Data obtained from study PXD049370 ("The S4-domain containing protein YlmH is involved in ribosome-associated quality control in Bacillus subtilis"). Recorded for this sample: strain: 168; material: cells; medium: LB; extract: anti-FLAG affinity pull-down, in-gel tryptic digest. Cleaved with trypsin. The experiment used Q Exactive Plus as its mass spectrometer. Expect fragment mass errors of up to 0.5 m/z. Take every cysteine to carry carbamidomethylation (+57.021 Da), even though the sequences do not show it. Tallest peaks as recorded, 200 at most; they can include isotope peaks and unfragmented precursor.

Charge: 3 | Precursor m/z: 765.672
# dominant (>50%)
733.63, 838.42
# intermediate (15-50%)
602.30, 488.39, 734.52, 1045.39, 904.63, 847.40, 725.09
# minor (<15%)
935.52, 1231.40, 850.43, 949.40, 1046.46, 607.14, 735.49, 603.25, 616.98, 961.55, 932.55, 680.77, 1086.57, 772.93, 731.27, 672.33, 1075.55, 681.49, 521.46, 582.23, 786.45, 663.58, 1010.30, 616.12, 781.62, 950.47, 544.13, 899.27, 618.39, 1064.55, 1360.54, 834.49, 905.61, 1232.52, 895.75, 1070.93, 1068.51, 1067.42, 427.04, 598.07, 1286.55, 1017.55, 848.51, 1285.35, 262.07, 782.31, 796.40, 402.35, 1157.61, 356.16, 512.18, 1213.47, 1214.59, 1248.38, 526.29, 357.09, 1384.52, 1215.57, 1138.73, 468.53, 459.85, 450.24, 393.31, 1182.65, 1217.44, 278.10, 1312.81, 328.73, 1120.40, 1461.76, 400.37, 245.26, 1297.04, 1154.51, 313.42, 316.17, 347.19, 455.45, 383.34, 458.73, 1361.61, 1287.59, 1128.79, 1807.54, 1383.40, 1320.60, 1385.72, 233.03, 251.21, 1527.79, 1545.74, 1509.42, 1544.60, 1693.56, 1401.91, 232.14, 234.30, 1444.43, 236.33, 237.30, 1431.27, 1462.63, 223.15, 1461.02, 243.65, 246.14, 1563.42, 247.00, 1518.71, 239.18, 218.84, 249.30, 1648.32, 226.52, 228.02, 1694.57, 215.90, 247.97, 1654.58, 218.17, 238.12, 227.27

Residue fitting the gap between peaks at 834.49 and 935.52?
The peaks are 101.03 apart, matching threonine (T) with residue mass 101.05.

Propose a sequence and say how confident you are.
GLGEM[Oxidation]NADQLWETTMNPESR
Chance of being right: 99%

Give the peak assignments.
y2: 262.07
y8^2+: 468.53
y4: 488.39
y5: 602.30
y5 M+1: 603.25
b6: 618.39
b12^2+: 680.77
y6: 733.63
y6 M+1: 734.52
b14-18^2+: 772.93
b8-18: 786.45
y7: 834.49
b15-18^2+: 838.42
b15^2+: 847.40
b16^2+: 904.63
b9: 932.55
y8: 935.52
b10: 1045.39
b10 M+1: 1046.46
y9: 1064.55
b11: 1231.40
b11 M+1: 1232.52
b12: 1360.54
b12 M+1: 1361.61